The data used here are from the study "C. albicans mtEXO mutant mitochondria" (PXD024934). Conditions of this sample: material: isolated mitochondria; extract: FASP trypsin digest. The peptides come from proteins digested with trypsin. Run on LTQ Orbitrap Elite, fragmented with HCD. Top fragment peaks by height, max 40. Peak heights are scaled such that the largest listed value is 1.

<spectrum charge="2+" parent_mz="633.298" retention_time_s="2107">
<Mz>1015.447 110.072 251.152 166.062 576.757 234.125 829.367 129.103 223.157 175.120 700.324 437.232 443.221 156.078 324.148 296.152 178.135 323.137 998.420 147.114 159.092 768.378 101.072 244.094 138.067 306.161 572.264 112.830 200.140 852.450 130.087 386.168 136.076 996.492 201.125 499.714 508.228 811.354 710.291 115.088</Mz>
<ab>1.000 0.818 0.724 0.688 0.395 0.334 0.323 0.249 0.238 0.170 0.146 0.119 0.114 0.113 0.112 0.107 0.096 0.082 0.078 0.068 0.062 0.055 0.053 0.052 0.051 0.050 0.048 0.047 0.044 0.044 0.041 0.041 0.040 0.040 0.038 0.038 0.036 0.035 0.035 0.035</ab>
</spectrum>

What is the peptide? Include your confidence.
IHWEQEHMR
Match confidence: 99%
Other contenders: -

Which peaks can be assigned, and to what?
1015.447 -> y7, 110.072 -> H immonium, 251.152 -> b2, 576.757 -> y8(2+), 829.367 -> y6, 223.157 -> a2, 175.120 -> y1, 700.324 -> y5, 437.232 -> b3, 443.221 -> y3, 324.148 -> int. HW, 296.152 -> int. HW-28, 998.420 -> y7-17, 159.092 -> W immonium, 101.072 -> Q immonium, 306.161 -> y2, 572.264 -> y4, 499.714 -> y7-17(2+), 508.228 -> y7(2+), 811.354 -> y6-18

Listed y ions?
y1, y2, y3, y4, y5, y6, y7 and y8.

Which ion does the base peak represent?
The identity of the m/z 1015.447 peak is y7: the last 7 residues (WEQEHMR), charge 1+.

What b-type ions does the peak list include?
b2 and b3.